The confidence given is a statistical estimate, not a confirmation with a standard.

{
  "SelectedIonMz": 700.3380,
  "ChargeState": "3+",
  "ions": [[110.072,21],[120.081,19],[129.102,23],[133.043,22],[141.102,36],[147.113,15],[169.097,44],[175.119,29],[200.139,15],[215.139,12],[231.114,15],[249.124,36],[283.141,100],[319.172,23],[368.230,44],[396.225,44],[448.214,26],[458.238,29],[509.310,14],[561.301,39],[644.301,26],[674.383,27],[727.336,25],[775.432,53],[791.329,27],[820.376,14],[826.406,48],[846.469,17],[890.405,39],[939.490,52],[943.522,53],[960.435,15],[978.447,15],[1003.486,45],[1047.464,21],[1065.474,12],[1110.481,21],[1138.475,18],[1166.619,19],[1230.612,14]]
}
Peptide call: EFTSHVHGTC[Carbamidomethyl]PATLIESGR
Est. probability: 90%
Lower-ranked matches: none close
Mods: carbamidomethylation on C10; Chemical formula: C89H139N27O30S; Calculated monoisotopic mass: 2097.9902 Da; Share of listed intensity explained: 40%
What each peak is: y1 175.119, y3 319.172, y4 448.214, y5 561.301, y6 674.383, y7 775.432, y8 846.469, y9 943.522, b15 2+ 826.406, b7-H2O 820.376, b9-H2O 978.447, b10-H2O 1138.475, a2 249.124, imm. H 110.072, imm. F 120.081, imm. C(cam) 133.043

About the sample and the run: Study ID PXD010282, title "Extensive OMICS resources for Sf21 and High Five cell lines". The study covers Spodoptera frugiperda and Trichoplusia ni. The sample: strain: Sf21; material: cells; extract: tryptic peptides, high pH reversed-phase prefractionated; method: MaxQuant Andromeda peak list, HCD FTMS. The digest was prepared with trypsin. Fragments with a clear isotope pattern were recalculated as singly charged ions.